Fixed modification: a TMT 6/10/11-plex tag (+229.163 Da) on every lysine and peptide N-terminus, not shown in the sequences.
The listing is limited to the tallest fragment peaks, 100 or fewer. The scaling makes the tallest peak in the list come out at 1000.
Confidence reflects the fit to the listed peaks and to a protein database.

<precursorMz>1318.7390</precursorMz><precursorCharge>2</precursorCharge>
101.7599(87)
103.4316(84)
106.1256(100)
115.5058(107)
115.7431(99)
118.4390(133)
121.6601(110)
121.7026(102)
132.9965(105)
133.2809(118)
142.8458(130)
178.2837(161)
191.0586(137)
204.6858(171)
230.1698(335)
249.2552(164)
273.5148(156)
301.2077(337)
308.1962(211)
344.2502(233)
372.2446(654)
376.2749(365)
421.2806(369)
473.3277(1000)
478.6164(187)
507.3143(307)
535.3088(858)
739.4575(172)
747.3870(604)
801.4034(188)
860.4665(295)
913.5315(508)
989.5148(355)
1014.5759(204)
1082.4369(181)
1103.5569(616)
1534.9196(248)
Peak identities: 473.3277 y2; 535.3088 b3; 372.2446 b2; 1103.5569 b8; 747.3870 b5; 913.5315 y6; 421.2806 internal PPLI; 376.2749 y1; 989.5148 b7; 301.2077 b1; 230.1698 cleaved tag; 507.3143 a3; 860.4665 b6; 344.2502 a2; 308.1962 internal PPL; 1014.5759 y7
Possible identities:
#1 AAYPDLENPPLIVTPSQQPK | 99%
Modified residues: only the fixed ones | Formula: C115[13C]8H196N26[15N]2O35 | Precursor mass error: +0.3 ppm | Bonds covered: 11 of 19 | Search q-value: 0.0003 | Protein: Arginine--tRNA ligase, cytoplasmic (RARS1, A0A8C0Q2E6) | Measured neutral mass: 2635.463 Da

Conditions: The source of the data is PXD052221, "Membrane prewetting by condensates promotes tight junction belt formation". The material is from Canis lupus familiaris. Conditions of this sample: strain: MDCK-II. Digestion of the proteins employed trypsin. The instrument used was Orbitrap Fusion Lumos.